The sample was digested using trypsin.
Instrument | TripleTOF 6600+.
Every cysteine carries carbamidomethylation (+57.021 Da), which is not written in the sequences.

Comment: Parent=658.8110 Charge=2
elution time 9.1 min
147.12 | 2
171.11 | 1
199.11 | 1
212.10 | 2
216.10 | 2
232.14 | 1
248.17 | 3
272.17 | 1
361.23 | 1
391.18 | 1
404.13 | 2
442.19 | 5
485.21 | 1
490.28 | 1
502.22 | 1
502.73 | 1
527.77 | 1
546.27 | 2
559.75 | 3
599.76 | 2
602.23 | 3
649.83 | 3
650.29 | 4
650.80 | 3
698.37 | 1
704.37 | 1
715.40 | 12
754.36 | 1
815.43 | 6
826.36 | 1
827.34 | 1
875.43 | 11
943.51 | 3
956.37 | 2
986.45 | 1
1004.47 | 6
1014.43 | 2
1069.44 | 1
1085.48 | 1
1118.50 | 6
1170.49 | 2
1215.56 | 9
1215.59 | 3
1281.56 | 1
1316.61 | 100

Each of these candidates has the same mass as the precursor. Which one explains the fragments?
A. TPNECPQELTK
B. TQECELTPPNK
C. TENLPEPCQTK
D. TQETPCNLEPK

It's A: TPNECPQELTK. Looking at matched b and y ions, we get 14 for A, 2 for B, 2 for C and 2 for D.

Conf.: confident, 99%
Labelled peaks: 171.11 is a(2), 199.11 is b(2), 442.19 is b(4), 490.28 is y(4), 502.73 is y(8)(2+), 559.75 is y(9)(2+), 602.23 is b(5), 650.29 is precursor-NH3(2+), 698.37 is y(6)-NH3, 715.40 is y(6), 827.34 is b(7), 875.43 is y(7), 956.37 is b(8), 986.45 is y(8)-H2O, 1004.47 is y(8), 1069.44 is b(9), 1118.50 is y(9), 1170.49 is b(10), 1215.56 is y(10), 1316.61 is precursor